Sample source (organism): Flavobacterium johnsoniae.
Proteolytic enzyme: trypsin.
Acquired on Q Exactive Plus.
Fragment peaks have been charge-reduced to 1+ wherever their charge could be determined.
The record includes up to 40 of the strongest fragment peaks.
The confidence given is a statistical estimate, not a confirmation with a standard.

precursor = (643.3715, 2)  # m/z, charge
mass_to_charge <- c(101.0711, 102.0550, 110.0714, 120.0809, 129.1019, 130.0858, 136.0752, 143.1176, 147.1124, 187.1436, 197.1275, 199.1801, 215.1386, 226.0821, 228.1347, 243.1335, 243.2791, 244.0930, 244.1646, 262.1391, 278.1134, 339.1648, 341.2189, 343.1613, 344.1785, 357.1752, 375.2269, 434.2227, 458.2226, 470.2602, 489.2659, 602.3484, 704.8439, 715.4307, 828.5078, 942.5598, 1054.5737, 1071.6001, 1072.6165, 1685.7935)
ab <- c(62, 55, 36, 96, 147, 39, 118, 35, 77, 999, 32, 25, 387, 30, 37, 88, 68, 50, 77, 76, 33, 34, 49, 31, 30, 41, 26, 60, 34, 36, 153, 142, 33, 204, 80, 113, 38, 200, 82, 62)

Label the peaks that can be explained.
y1 +K 147.1124; y2 +D 262.1391; y3 +L 375.2269; y4 +N 489.2659; y5 +I 602.3484; y6 +L 715.4307; y8 +NI 942.5598; y9 +E 1071.6001; b2 +TI 215.1386; b3 +E 344.1785; b4 +N 458.2226; y1-H2O 129.1019; y1-NH3 130.0858; y9-NH3 1054.5737; b2-H2O 197.1275; a2 187.1436; EN-H2O internal 226.0821; NI internal 228.1347; IE internal 243.1335; EN internal 244.0930; IEN-H2O internal 339.1648; NIL internal 341.2189; NLD internal 343.1613; IEN internal 357.1752; IENI internal 470.2602; Imm-E 102.0550

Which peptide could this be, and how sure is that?
TIENILINLDK
Estimated confidence: 99%